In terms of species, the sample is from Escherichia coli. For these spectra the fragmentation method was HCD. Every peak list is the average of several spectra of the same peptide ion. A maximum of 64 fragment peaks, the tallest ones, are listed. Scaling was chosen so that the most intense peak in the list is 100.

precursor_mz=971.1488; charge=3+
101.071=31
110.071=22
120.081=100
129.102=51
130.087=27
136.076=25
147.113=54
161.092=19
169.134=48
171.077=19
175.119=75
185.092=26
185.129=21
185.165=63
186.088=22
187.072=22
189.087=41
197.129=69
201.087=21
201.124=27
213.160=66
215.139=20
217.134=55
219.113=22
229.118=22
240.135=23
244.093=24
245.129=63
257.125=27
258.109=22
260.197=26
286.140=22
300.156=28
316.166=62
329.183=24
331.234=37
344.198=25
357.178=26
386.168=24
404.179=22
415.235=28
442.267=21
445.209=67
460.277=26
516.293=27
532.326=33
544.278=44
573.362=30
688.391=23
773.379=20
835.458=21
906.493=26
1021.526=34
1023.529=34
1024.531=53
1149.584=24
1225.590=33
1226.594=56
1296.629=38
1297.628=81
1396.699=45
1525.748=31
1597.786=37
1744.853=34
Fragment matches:
  101.071 imm Q
  120.081 imm F
  129.102 y1-H2O
  130.087 y1-NH3
  147.113 y1
  161.092 a2
  171.077 b2-H2O
  189.087 b2
  240.135 int(AAP)
  257.125 int(GQA)
  258.109 b3-H2O
  260.197 y2
  329.183 int(SQL)
  331.234 y3
  357.178 int(LQD)
  386.168 b4-H2O
  404.179 b4
  442.267 y4-H2O
  460.277 y4
  573.362 y5
  688.391 y6
  773.379 b8
  835.458 y7
  906.493 y8
  1021.526 y9
  1149.584 y10
  1744.853 b19-H2O
Assignment: STSQLGQAAPSFGGTTGTLQDAFDLEALK
Assignment confidence: fairly confident, 90%
Alternative assignments: none found
Chemical formula: C126H199N33O46 | Matched intensity: 36% | Bonds covered: 13 of 28 | Residues whose order the peaks leave open: S1-T2, S3-Q4, L5-A8, A9-L19